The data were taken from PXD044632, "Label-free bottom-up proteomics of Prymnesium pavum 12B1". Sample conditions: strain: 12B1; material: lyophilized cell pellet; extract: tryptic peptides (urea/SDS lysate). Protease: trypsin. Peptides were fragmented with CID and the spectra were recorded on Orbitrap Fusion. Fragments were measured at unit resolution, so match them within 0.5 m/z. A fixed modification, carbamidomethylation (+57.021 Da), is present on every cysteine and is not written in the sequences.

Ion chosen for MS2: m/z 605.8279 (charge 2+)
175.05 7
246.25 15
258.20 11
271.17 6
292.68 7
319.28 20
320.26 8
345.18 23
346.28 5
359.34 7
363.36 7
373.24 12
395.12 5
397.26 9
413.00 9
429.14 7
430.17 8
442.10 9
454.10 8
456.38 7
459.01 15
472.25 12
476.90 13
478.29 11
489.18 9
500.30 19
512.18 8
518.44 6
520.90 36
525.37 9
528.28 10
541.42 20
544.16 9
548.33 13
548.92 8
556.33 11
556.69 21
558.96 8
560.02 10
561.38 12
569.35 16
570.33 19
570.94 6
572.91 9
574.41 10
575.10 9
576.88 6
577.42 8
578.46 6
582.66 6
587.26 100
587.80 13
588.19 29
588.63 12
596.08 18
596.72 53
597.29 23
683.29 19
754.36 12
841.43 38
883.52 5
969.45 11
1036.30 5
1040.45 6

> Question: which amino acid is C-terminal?
Lysine, K.

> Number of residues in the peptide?
Residues: 12.

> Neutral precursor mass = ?
The m/z less the proton mass (1.00728), all multiplied by 2, is 1209.641 Da.

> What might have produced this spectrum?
{"VAAQSAINHTAK": "confident"}

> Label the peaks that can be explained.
[(319.28, "y3"), (456.38, "y4"), (570.33, "y5"), (683.29, "y6"), (754.36, "y7"), (841.43, "y8"), (969.45, "y9"), (1040.45, "y10"), (520.90, "y10^2"), (556.33, "y11^2"), (528.28, "b6"), (429.14, "a5"), (500.30, "a6"), (596.72, "parent-H2O^2")]

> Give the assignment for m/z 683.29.
m/z 683.29 is due to y6, that is, the last 6 residues (INHTAK), charge 1+.

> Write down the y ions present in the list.
y3, y4, y5, y6, y7, y8, y9, y10 and y11.

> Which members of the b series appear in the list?
b6.

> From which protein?
Response regulatory domain-containing protein (AB1Y20_012536, A0AB34IJ33), residues 246 to 257.